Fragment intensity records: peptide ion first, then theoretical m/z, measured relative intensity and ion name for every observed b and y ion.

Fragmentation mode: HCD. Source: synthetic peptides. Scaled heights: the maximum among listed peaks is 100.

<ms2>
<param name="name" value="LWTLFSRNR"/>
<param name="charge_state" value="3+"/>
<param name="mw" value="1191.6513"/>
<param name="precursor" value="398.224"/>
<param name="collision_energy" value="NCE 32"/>
<data>
<peak MZ="175.119" RelativeIntensity="11" ion="y1"/>
<peak MZ="266.651" RelativeIntensity="2" ion="y4²⁺"/>
<peak MZ="289.162" RelativeIntensity="4" ion="y2"/>
<peak MZ="300.171" RelativeIntensity="5" ion="b2"/>
<peak MZ="340.185" RelativeIntensity="9" ion="y5²⁺"/>
<peak MZ="396.727" RelativeIntensity="14" ion="y6²⁺"/>
<peak MZ="447.251" RelativeIntensity="100" ion="y7²⁺"/>
<peak MZ="532.295" RelativeIntensity="8" ion="y4"/>
<peak MZ="540.291" RelativeIntensity="54" ion="y8²⁺"/>
<peak MZ="679.363" RelativeIntensity="5" ion="y5"/>
<peak MZ="792.448" RelativeIntensity="3" ion="y6"/>
<peak MZ="893.495" RelativeIntensity="2" ion="y7"/>
</data>
</ms2>

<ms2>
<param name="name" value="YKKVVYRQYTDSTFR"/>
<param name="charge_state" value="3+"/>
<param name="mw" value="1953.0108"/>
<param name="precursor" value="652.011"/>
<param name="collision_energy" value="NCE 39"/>
<data>
<peak MZ="175.119" RelativeIntensity="64" ion="y1"/>
<peak MZ="292.166" RelativeIntensity="16" ion="b2"/>
<peak MZ="322.187" RelativeIntensity="10" ion="y2"/>
<peak MZ="420.261" RelativeIntensity="2" ion="b3"/>
<peak MZ="423.235" RelativeIntensity="6" ion="y3"/>
<peak MZ="510.267" RelativeIntensity="100" ion="y4"/>
<peak MZ="519.329" RelativeIntensity="6" ion="b4"/>
<peak MZ="587.286" RelativeIntensity="6" ion="y9²⁺"/>
<peak MZ="618.397" RelativeIntensity="2" ion="b5"/>
<peak MZ="625.294" RelativeIntensity="10" ion="y5"/>
<peak MZ="668.818" RelativeIntensity="15" ion="y10²⁺"/>
<peak MZ="718.352" RelativeIntensity="45" ion="y11²⁺"/>
<peak MZ="726.342" RelativeIntensity="14" ion="y6"/>
<peak MZ="767.886" RelativeIntensity="66" ion="y12²⁺"/>
<peak MZ="831.934" RelativeIntensity="75" ion="y13²⁺"/>
<peak MZ="889.405" RelativeIntensity="14" ion="y7"/>
<peak MZ="895.981" RelativeIntensity="8" ion="y14²⁺"/>
<peak MZ="1017.464" RelativeIntensity="16" ion="y8"/>
</data>
</ms2>

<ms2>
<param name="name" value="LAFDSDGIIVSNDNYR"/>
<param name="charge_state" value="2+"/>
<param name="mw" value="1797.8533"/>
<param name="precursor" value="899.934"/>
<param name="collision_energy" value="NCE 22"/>
<data>
<peak MZ="175.119" RelativeIntensity="4" ion="y1"/>
<peak MZ="185.128" RelativeIntensity="8" ion="b2"/>
<peak MZ="332.197" RelativeIntensity="4" ion="b3"/>
<peak MZ="338.182" RelativeIntensity="3" ion="y2"/>
<peak MZ="447.224" RelativeIntensity="9" ion="b4"/>
<peak MZ="452.225" RelativeIntensity="5" ion="y3"/>
<peak MZ="534.256" RelativeIntensity="4" ion="b5"/>
<peak MZ="567.252" RelativeIntensity="6" ion="y4"/>
<peak MZ="649.283" RelativeIntensity="12" ion="b6"/>
<peak MZ="681.295" RelativeIntensity="14" ion="y5"/>
<peak MZ="706.304" RelativeIntensity="14" ion="b7"/>
<peak MZ="768.327" RelativeIntensity="88" ion="y6"/>
<peak MZ="807.873" RelativeIntensity="24" ion="y14²⁺"/>
<peak MZ="819.388" RelativeIntensity="44" ion="b8"/>
<peak MZ="843.392" RelativeIntensity="4" ion="y15²⁺"/>
<peak MZ="867.396" RelativeIntensity="76" ion="y7"/>
<peak MZ="932.472" RelativeIntensity="30" ion="b9"/>
<peak MZ="980.480" RelativeIntensity="100" ion="y8"/>
<peak MZ="1031.541" RelativeIntensity="27" ion="b10"/>
<peak MZ="1093.564" RelativeIntensity="8" ion="y9"/>
<peak MZ="1118.573" RelativeIntensity="3" ion="b11"/>
<peak MZ="1150.585" RelativeIntensity="22" ion="y10"/>
<peak MZ="1265.612" RelativeIntensity="12" ion="y11"/>
<peak MZ="1352.644" RelativeIntensity="13" ion="y12"/>
<peak MZ="1467.671" RelativeIntensity="10" ion="y13"/>
<peak MZ="1614.740" RelativeIntensity="3" ion="y14"/>
<peak MZ="1624.749" RelativeIntensity="1" ion="b15"/>
</data>
</ms2>

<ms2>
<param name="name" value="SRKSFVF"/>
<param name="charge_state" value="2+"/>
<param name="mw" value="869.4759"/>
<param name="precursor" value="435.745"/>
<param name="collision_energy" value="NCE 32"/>
<data>
<peak MZ="166.086" RelativeIntensity="85" ion="y1"/>
<peak MZ="230.137" RelativeIntensity="2" ion="b4²⁺"/>
<peak MZ="244.140" RelativeIntensity="7" ion="b2"/>
<peak MZ="265.155" RelativeIntensity="19" ion="y2"/>
<peak MZ="303.672" RelativeIntensity="25" ion="b5²⁺"/>
<peak MZ="353.206" RelativeIntensity="20" ion="b6²⁺"/>
<peak MZ="372.235" RelativeIntensity="15" ion="b3"/>
<peak MZ="392.229" RelativeIntensity="2" ion="y6²⁺"/>
<peak MZ="459.267" RelativeIntensity="21" ion="b4"/>
<peak MZ="606.336" RelativeIntensity="100" ion="b5"/>
<peak MZ="627.350" RelativeIntensity="1" ion="y5"/>
<peak MZ="705.404" RelativeIntensity="49" ion="b6"/>
</data>
</ms2>

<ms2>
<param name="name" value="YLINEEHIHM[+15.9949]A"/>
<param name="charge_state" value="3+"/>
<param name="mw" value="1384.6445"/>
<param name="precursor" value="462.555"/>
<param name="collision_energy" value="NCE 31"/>
<data>
<peak MZ="237.090" RelativeIntensity="63" ion="y2"/>
<peak MZ="277.155" RelativeIntensity="54" ion="b2"/>
<peak MZ="374.149" RelativeIntensity="100" ion="y3"/>
<peak MZ="487.233" RelativeIntensity="33" ion="y4"/>
<peak MZ="498.714" RelativeIntensity="78" ion="y8²⁺"/>
<peak MZ="555.256" RelativeIntensity="62" ion="y9²⁺"/>
<peak MZ="611.798" RelativeIntensity="17" ion="y10²⁺"/>
<peak MZ="624.292" RelativeIntensity="73" ion="y5"/>
<peak MZ="753.335" RelativeIntensity="27" ion="y6"/>
<peak MZ="882.377" RelativeIntensity="61" ion="y7"/>
<peak MZ="996.420" RelativeIntensity="91" ion="y8"/>
</data>
</ms2>

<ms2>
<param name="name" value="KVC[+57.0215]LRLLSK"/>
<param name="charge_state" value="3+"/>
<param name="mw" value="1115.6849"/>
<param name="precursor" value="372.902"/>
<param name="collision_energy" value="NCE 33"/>
<data>
<peak MZ="147.113" RelativeIntensity="100" ion="y1"/>
<peak MZ="234.145" RelativeIntensity="58" ion="y2"/>
<peak MZ="329.197" RelativeIntensity="16" ion="b5²⁺"/>
<peak MZ="347.229" RelativeIntensity="16" ion="y3"/>
<peak MZ="365.253" RelativeIntensity="5" ion="y6²⁺"/>
<peak MZ="385.739" RelativeIntensity="5" ion="b6²⁺"/>
<peak MZ="442.281" RelativeIntensity="11" ion="b7²⁺"/>
<peak MZ="445.268" RelativeIntensity="68" ion="y7²⁺"/>
<peak MZ="460.313" RelativeIntensity="5" ion="y4"/>
<peak MZ="485.797" RelativeIntensity="11" ion="b8²⁺"/>
<peak MZ="494.802" RelativeIntensity="74" ion="y8²⁺"/>
<peak MZ="501.285" RelativeIntensity="11" ion="b4"/>
<peak MZ="616.414" RelativeIntensity="21" ion="y5"/>
<peak MZ="657.386" RelativeIntensity="21" ion="b5"/>
<peak MZ="729.498" RelativeIntensity="53" ion="y6"/>
<peak MZ="889.529" RelativeIntensity="79" ion="y7"/>
</data>
</ms2>

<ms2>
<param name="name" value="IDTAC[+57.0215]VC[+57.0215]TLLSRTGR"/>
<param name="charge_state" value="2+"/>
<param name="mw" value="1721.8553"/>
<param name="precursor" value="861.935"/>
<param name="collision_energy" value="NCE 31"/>
<data>
<peak MZ="175.119" RelativeIntensity="6" ion="y1"/>
<peak MZ="229.118" RelativeIntensity="3" ion="b2"/>
<peak MZ="232.140" RelativeIntensity="2" ion="y2"/>
<peak MZ="330.166" RelativeIntensity="3" ion="b3"/>
<peak MZ="333.188" RelativeIntensity="3" ion="y3"/>
<peak MZ="561.234" RelativeIntensity="2" ion="b5"/>
<peak MZ="581.822" RelativeIntensity="2" ion="y10²⁺"/>
<peak MZ="661.837" RelativeIntensity="3" ion="y11²⁺"/>
<peak MZ="697.356" RelativeIntensity="3" ion="y12²⁺"/>
<peak MZ="747.879" RelativeIntensity="100" ion="y13²⁺"/>
<peak MZ="805.393" RelativeIntensity="3" ion="y14²⁺"/>
<peak MZ="1063.568" RelativeIntensity="3" ion="y9"/>
<peak MZ="1548.751" RelativeIntensity="1" ion="b14"/>
</data>
</ms2>

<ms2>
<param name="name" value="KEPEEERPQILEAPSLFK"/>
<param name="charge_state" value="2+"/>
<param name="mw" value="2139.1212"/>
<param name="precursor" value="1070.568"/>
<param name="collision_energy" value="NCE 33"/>
<data>
<peak MZ="147.113" RelativeIntensity="40" ion="y1"/>
<peak MZ="258.145" RelativeIntensity="15" ion="b2"/>
<peak MZ="294.181" RelativeIntensity="81" ion="y2"/>
<peak MZ="407.265" RelativeIntensity="28" ion="y3"/>
<peak MZ="494.297" RelativeIntensity="11" ion="y4"/>
<peak MZ="573.332" RelativeIntensity="6" ion="y10²⁺"/>
<peak MZ="591.350" RelativeIntensity="100" ion="y5"/>
<peak MZ="613.283" RelativeIntensity="11" ion="b5"/>
<peak MZ="618.815" RelativeIntensity="6" ion="b10²⁺"/>
<peak MZ="662.387" RelativeIntensity="47" ion="y6"/>
<peak MZ="739.878" RelativeIntensity="11" ion="b12²⁺"/>
<peak MZ="742.325" RelativeIntensity="4" ion="b6"/>
<peak MZ="775.396" RelativeIntensity="21" ion="b13²⁺"/>
<peak MZ="791.430" RelativeIntensity="11" ion="y7"/>
<peak MZ="867.439" RelativeIntensity="11" ion="b15²⁺"/>
<peak MZ="898.427" RelativeIntensity="17" ion="b7"/>
<peak MZ="904.514" RelativeIntensity="11" ion="y8"/>
<peak MZ="941.999" RelativeIntensity="21" ion="y16²⁺"/>
<peak MZ="1236.622" RelativeIntensity="6" ion="b10"/>
<peak MZ="1242.709" RelativeIntensity="6" ion="y11"/>
<peak MZ="1349.706" RelativeIntensity="9" ion="b11"/>
<peak MZ="1398.810" RelativeIntensity="6" ion="y12"/>
<peak MZ="1478.749" RelativeIntensity="34" ion="b12"/>
<peak MZ="1549.786" RelativeIntensity="28" ion="b13"/>
</data>
</ms2>